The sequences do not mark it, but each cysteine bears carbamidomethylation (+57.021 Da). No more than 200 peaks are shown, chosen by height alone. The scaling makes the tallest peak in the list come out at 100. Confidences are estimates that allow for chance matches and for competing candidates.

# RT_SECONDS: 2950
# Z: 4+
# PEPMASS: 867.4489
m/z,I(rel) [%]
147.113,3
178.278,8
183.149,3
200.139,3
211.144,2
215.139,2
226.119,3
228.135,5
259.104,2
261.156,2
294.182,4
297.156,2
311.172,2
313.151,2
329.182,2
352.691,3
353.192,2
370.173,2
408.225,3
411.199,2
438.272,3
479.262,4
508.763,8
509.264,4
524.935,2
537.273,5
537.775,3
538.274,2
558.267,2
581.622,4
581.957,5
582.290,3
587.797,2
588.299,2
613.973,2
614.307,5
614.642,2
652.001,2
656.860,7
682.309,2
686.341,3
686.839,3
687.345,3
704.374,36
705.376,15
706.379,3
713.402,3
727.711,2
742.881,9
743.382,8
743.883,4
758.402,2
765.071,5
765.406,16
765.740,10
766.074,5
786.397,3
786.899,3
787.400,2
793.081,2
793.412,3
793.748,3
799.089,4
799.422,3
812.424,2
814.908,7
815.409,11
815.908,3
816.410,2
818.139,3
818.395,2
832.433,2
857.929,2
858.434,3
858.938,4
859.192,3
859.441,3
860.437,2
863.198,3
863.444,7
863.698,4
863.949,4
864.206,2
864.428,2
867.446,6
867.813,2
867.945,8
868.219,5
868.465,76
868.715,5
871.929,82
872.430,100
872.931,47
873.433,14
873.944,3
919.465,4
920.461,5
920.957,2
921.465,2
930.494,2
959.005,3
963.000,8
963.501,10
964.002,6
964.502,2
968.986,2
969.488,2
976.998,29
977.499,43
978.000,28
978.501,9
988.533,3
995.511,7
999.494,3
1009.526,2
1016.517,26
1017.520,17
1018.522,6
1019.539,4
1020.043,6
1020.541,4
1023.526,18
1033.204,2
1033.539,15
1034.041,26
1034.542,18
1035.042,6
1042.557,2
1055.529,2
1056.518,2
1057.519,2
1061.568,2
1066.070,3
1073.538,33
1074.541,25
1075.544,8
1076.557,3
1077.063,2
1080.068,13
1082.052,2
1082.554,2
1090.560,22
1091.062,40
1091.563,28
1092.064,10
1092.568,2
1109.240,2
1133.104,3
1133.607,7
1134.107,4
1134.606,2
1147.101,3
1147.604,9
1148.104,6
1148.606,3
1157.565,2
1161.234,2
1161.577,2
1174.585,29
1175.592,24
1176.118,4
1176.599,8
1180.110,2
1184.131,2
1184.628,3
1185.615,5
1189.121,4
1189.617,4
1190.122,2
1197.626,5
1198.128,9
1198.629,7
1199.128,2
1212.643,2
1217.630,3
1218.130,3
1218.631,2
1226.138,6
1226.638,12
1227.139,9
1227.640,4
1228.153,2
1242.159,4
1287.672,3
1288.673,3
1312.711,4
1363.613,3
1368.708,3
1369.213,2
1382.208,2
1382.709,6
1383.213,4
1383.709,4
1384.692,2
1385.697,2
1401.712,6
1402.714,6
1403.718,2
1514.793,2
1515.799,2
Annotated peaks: y1 (147.113), y2 (294.182), y3 (408.225), y4 (479.262), y6 (704.374), y6^2 (352.691), y7 (832.433), y8 (919.465), y9 (1016.517), y9^2 (508.763), y10 (1073.538), y10^2 (537.273), y11 (1174.585), y11^2 (587.797), y12 (1287.672), y13 (1401.712), y14 (1514.793), y23^2 (1226.638), b11^2 (686.341), b12^2 (742.881), b13^2 (786.397), b14^2 (814.908), b15^2 (871.929), b15^3 (581.622), b16^2 (920.461), b16^3 (613.973), b17^2 (976.998), b18^2 (1033.539), b19^2 (1090.560), b20^2 (1147.101), b20^3 (765.071), b21^2 (1197.626), b22^2 (1226.138), b25^2 (1382.208), y6-NH3 (687.345), y7-NH3 (815.409), y9-NH3 (999.494), y10-H2O (1055.529), y10-NH3 (1056.518), y11-NH3 (1157.565), y13-NH3 (1384.692), b19-NH3^2 (1082.052), b21-NH3^2 (1189.121), b22-NH3^2 (1217.630), precursor-NH3^4 (863.198), precursor^4 (867.446), int PL-CO (183.149), int NI-CO (200.139), int PL (211.144), int LT (215.139), int QP (226.119), int NI (228.135), int SGN (259.104), int PQA (297.156), int NLT-H2O (311.172), int PSQ (313.151), int NLT (329.182), int GPSQ (370.173), int PQAN (411.199), int NPLL (438.272), int PQANF (558.267), y6^2 13C (353.192), y9^2 13C (509.264), y10^2 13C (537.775), y10^2 13C2 (538.274), b15^3 13C (581.957), b15^3 13C2 (582.290), y11^2 13C (588.299), b16^3 13C (614.307), b16^3 13C2 (614.642), b11^2 13C (686.839), y6 13C (705.376), y6 13C2 (706.379), b12^2 13C (743.382), b12^2 13C2 (743.883), b13^2 13C (786.899), b13^2 13C2 (787.400), y7-NH3 13C (816.410), precursor-NH3^4 13C (863.444), precursor-NH3^4 13C2 (863.698), precursor-NH3^4 13C3 (863.949), b15^2 13C (872.430), b15^2 13C2 (872.931), b15^2 13C3 (873.433), b16^2 13C (920.957), b16^2 13C2 (921.465), b17^2 13C (977.499), b17^2 13C2 (978.000), b17^2 13C3 (978.501), y9 13C (1017.520), y9 13C2 (1018.522), b18^2 13C (1034.041), b18^2 13C2 (1034.542), b18^2 13C3 (1035.042), y10-NH3 13C (1057.519), y10 13C (1074.541), y10 13C2 (1075.544), b19-NH3^2 13C (1082.554), b19^2 13C (1091.062), b19^2 13C2 (1091.563), b19^2 13C3 (1092.064), y11 13C (1175.592), y11 13C2 (1176.599), b21-NH3^2 13C (1189.617), b21-NH3^2 13C2 (1190.122), b21^2 13C (1198.128), b21^2 13C2 (1198.629), b21^2 13C3 (1199.128), b22-NH3^2 13C (1218.130), b22-NH3^2 13C2 (1218.631), y23^2 13C (1227.139), y23^2 13C2 (1227.640), y12 13C (1288.673), b25^2 13C (1382.709), b25^2 13C2 (1383.213), b25^2 13C3 (1383.709), y13-NH3 13C (1385.697), y13 13C (1402.714), y13 13C2 (1403.718), y14 13C (1515.799)
Leading candidate: AEEERIRMENILSGNPLLNLTGPSQPQANFK [99%]
Formula: C149H244N44O49S; Monoisotopic mass: 3465.7675 Da; Mass error: -0.3 ppm; Share of listed intensity explained: 74%; Measured neutral mass: 3465.766 Da

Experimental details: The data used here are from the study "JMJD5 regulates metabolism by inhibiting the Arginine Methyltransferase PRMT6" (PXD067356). Species listed for the study: Homo sapiens and Mus musculus. Conditions of this sample: genotype: JMJD5 catalytically dead mutant. Protease: trypsin. Recorded with HCD fragmentation (instrument: Orbitrap Fusion Lumos).